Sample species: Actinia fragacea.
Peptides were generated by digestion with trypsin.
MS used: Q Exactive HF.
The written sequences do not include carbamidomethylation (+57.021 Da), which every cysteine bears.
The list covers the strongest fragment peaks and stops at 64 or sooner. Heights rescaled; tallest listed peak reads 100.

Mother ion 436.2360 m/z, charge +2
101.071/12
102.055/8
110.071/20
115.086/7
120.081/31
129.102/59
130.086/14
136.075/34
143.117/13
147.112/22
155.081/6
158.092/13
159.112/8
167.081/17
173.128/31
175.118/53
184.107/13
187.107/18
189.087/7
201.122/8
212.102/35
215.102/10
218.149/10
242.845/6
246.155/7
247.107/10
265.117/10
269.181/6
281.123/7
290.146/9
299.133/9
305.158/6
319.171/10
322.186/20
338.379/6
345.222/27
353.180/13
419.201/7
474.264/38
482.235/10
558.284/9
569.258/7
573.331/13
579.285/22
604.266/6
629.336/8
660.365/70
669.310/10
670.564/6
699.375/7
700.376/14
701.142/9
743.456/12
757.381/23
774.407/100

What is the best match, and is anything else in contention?
1. PNSVEGLR (confidence 99%)

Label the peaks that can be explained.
{"E immonium": 102.055, "y1-NH3": 158.092, "internal SV-CO": 159.112, "y1": 175.118, "a2": 184.107, "internal SV": 187.107, "b2": 212.102, "b3-H2O": 281.123, "b3": 299.133, "y3": 345.222, "y4": 474.264, "y5": 573.331, "y6": 660.365, "y7-NH3": 757.381, "y7": 774.407}

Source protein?
Ubiquitin carboxyl-terminal hydrolase (LOC116305570, A0A6P8IWA9, Actinia tenebrosa), residues 2 to 9.